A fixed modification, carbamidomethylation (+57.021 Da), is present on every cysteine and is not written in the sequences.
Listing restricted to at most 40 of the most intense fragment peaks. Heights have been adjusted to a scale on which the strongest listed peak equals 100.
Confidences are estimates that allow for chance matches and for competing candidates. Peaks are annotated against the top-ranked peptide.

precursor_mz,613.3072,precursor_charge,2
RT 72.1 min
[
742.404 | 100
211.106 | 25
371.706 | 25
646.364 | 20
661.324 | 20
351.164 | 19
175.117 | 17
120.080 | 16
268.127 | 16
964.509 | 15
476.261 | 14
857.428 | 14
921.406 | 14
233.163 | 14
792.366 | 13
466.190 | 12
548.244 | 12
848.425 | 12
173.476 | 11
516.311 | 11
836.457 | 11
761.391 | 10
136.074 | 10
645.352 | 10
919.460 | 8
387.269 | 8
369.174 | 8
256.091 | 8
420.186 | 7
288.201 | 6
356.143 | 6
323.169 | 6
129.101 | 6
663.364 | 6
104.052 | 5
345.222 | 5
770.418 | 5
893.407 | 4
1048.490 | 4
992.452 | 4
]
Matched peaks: y1 at 175.117; y2 at 288.201; y3 at 387.269; y4 at 516.311; y5 at 645.352; y6 at 742.404; y6^2 at 371.706; y7 at 857.428; b2 at 211.106; b3 at 268.127; b4 at 369.174; y10-NH3^2 at 548.244; b4-H2O at 351.164; b5-H2O at 466.190; int N(-nh3)GT at 256.091; int PEE at 356.143
Best hit: LN(-nh3)GTDPEEVIR (75%)
Precursor neutral mass: 1224.600 Da

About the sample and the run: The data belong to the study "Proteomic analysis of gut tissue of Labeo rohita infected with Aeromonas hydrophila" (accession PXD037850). Species sampled: Labeo rohita. Experimental condition: material: intestine tissue; treatment: vehicle (PBS injection); time: 48 hours post infection. Enzyme used for proteolysis: trypsin. Instrument: Orbitrap Fusion (fragmentation by HCD).